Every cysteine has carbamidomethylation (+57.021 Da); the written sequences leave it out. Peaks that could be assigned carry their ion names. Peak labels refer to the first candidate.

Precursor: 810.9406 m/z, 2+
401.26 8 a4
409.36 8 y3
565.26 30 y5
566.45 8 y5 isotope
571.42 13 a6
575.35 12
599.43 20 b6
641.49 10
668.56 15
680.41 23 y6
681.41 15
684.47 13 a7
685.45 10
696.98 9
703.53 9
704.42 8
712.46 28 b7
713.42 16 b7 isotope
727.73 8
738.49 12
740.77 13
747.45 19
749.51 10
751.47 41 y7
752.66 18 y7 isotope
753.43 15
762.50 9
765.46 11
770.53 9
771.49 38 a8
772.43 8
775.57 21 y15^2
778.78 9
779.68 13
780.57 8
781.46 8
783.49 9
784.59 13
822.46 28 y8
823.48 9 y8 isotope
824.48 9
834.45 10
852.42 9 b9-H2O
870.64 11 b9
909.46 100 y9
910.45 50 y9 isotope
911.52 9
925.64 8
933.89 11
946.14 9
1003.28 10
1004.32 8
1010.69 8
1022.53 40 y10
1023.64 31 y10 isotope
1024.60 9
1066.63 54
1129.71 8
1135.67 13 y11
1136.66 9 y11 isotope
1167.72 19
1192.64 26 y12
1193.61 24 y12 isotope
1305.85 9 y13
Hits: {"APFLGLISAADGVYAR": "99%"}
Theoretical neutral mass: 1619.8671 Da
Bonds covered: 11 of 15
Precursor neutral mass: 1619.867 Da
Stretches of unproven order: P2-F3, G12-V13, Y14-R16

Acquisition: The sample analysed here came from Trypanosoma cruzi Dm28c. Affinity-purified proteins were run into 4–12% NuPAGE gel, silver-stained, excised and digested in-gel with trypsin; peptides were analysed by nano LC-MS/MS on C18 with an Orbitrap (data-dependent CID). Experimental condition: strain: Dm28c; genotype: wild type. Digestion of the proteins employed trypsin. Analysis was carried out on LTQ Orbitrap XL ETD. Fragment masses are of low resolution, good to about 0.5 m/z.